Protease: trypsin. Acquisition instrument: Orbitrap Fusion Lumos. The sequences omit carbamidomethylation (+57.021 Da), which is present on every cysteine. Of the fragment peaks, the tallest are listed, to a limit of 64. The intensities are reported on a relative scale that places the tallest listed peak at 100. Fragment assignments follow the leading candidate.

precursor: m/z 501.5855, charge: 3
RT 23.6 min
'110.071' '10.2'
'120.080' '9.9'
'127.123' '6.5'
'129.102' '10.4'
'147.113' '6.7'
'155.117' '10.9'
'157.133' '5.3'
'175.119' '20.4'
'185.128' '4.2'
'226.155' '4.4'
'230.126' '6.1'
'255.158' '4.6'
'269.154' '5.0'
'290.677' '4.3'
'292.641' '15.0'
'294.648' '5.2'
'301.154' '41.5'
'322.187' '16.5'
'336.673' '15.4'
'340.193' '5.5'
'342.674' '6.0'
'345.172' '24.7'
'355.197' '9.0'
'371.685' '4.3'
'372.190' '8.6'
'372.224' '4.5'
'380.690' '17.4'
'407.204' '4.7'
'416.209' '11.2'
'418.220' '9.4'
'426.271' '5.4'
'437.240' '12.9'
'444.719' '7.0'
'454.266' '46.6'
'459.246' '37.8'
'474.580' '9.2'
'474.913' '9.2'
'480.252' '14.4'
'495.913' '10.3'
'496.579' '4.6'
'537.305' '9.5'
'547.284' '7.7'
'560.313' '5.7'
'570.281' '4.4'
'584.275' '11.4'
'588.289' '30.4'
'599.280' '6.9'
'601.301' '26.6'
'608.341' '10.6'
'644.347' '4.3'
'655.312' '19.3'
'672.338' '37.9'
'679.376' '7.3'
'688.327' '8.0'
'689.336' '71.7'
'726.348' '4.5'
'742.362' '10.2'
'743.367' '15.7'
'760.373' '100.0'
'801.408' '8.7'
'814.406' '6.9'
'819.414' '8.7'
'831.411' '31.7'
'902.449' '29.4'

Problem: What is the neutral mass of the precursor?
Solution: It comes to 1501.735 Da, via (m/z − 1.00728) × 3.

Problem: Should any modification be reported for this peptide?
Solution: Yes. Reportable: an acetaldehyde adduct on the N-terminus and oxidation on M5.

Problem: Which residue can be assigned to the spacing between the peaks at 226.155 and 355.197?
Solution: The residue mass of glutamate (E) is 129.043, which matches the gap of 129.042.

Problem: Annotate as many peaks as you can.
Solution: 175.119 (y1 +R); 322.187 (y2 +F); 459.246 (y3 +H); 230.126 (y3^2+); 588.289 (y4 +E); 294.648 (y4^2+); 689.336 (y5 +T); 345.172 (y5^2+); 760.373 (y6 +A); 380.690 (y6^2+); 831.411 (y7 +A); 416.209 (y7^2+); 902.449 (y8 +A); 155.117 (b1 +[Delta:H(2)C(2)]-K); 226.155 (b2 +A); 355.197 (b3 +E); 454.266 (b4 +V); 601.301 (b5 +M[Oxidation]); 301.154 (b5^2+); 672.338 (b6 +A); 336.673 (b6^2+); 372.190 (b7^2+ +A); 814.406 (b8 +A); 570.281 (y4-H2O); 742.362 (y6-H2O); 371.685 (y6-H2O^2+); 407.204 (y7-H2O^2+); 437.240 (b4-NH3); 537.305 (b5-CH4SO); 584.275 (b5-NH3); 292.641 (b5-NH3^2+); 608.341 (b6-CH4SO); 655.312 (b6-NH3); 679.376 (b7-CH4SO); 726.348 (b7-NH3); 127.123 (a1); 426.271 (a4); 644.347 (a6); 480.252 (precursor-CH4SO^3+); 495.913 (precursor-NH3^3+); 110.071 (immonium H); 120.080 (immonium F)

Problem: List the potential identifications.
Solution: [Delta:H(2)C(2)]-KAEVM[Oxidation]AAATEHFR
ID confidence: 0.90

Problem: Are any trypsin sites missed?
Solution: Total missed: 1 (after K1).